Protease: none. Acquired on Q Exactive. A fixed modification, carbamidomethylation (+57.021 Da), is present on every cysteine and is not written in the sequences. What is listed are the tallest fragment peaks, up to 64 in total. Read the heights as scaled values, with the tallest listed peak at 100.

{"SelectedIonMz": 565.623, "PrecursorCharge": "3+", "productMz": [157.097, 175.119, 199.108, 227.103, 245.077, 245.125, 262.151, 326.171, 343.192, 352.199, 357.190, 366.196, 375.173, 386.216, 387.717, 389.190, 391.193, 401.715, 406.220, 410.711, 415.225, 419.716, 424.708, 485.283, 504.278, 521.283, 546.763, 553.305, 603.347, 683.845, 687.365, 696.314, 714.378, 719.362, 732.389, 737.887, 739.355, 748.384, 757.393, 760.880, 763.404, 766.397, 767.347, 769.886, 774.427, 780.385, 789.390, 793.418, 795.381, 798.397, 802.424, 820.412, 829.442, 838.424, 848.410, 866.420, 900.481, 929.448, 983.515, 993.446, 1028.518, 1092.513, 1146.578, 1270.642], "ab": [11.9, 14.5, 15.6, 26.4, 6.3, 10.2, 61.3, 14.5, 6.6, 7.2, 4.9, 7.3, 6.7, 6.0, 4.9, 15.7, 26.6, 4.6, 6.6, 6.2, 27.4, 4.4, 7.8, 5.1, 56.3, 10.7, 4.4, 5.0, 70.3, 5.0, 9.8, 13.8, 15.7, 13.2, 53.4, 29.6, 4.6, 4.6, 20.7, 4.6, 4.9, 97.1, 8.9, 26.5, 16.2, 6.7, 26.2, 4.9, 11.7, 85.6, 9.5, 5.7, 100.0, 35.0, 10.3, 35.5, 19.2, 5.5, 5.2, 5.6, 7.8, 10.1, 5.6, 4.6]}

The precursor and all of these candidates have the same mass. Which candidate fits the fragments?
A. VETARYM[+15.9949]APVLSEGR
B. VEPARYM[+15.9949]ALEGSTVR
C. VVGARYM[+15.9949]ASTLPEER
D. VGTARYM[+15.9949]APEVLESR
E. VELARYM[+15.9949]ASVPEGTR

Candidate D. In terms of matched b and y ions, the counts are 3 for A, 5 for B, 4 for C, 20 for D and 3 for E.

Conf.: almost certain, 99%
Interpreted peaks: 157.097 b2 | 175.119 y1 | 199.108 internal PE-CO | 227.103 internal PE | 245.125 y2-NH3 | 262.151 y2 | 326.171 internal PEV | 386.216 internal GTAR | 389.190 b7-H2O²⁺ | 391.193 y3 | 406.220 y7-H2O²⁺ | 415.225 y7²⁺ | 424.708 b8-H2O²⁺ | 485.283 b5 | 504.278 y4 | 546.763 b10²⁺ | 603.347 y5 | 683.845 y11²⁺ | 687.365 y12-CH4SO²⁺ | 714.378 y6-H2O | 719.362 y12²⁺ | 732.389 y6 | 737.887 y13-CH4SO²⁺ | 760.880 b14²⁺ | 766.397 y14-CH4SO²⁺ | 769.886 y13²⁺ | 789.390 y14-H2O²⁺ | 795.381 b7 | 798.397 y14²⁺ | 802.424 b8-CH4SO | 829.442 y7 | 838.424 a8 | 848.410 b8-H2O | 866.420 b8 | 900.481 y8 | 983.515 y9-CH4SO | 1028.518 b10-CH4SO | 1092.513 b10 | 1146.578 y10-CH4SO